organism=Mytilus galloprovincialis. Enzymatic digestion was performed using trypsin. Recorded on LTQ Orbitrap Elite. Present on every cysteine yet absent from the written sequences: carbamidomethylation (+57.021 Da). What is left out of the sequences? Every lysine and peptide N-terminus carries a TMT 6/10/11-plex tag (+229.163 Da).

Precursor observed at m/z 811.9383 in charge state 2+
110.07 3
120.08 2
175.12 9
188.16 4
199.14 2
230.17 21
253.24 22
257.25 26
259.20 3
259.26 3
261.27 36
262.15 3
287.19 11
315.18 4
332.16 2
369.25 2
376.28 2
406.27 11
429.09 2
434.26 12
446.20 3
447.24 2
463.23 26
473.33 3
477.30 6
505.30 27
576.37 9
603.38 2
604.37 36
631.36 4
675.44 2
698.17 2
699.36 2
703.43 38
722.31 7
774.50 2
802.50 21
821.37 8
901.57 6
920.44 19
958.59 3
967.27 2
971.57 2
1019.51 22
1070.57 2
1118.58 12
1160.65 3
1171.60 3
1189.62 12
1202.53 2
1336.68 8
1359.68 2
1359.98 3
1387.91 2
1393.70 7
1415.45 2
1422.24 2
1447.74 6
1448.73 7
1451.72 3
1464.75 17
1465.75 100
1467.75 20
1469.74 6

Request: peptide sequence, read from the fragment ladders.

For precursor m/z 811.9383 and charge 2+: neutral mass 1621.862 Da.

From a start of water plus a proton (19.018), the y ions read from the C-terminal end:
y1 175.12: +156.10 = R
y2 262.15: +87.03 = S
y4 463.23: +201.08 = a gap, perhaps N + S
y? 722.31: +259.08 = a gap, perhaps C(+57.02) + V, or M + Q
y? 821.37: +99.06 = V
y? 920.44: +99.07 = V
y? 1019.51: +99.07 = V
y? 1118.58: +99.07 = V
y? 1189.62: +71.04 = A
y? 1336.68: +147.06 = F
End of the y ladder to MH+: 286.19 = G with the terminal +229.16

b ions, from the N-terminus, starting at a proton (1.007):
b1 287.19: +286.18 = G with the terminal +229.16
b2 434.26: +147.07 = F
b3 505.30: +71.04 = A
b4 604.37: +99.07 = V
b5 703.43: +99.06 = V
b6 802.50: +99.07 = V
b7 901.57: +99.07 = V
b8 958.59: +57.02 = G
b10 1160.65: +202.06 = a gap, perhaps A + M, or D + S

That gives GFAVVVVG<202.06><201.08>SR; these steps do not settle the rest.

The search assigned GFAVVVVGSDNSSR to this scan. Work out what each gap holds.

202.06: SD, 202.059 by calculation
201.08: NS, 201.075 by calculation
Its calculated mass is 1621.863 Da, and the precursor gives 1621.862.

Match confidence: 99%
Explained peaks: 703.43 (b5); 604.37 (b4); 505.30 (b3); 463.23 (y4); 1019.51 (y10); 230.17 (cleaved tag); 802.50 (b6); 920.44 (y9); 1189.62 (y12); 434.26 (b2); 1118.58 (y11); 287.19 (b1); 406.27 (a2); 175.12 (y1); 576.37 (a4); 821.37 (y8); 1336.68 (y13); 722.31 (y7); 901.57 (b7); 477.30 (a3); 446.20 (y4-NH3); 259.20 (a1); 1160.65 (b10); 958.59 (b8); 262.15 (y2); 1171.60 (y12-H2O); 675.44 (a5); 774.50 (a6); 199.14 (VV internal); 120.08 (imm F); 369.25 (AVVV internal); 332.16 (y3-NH3)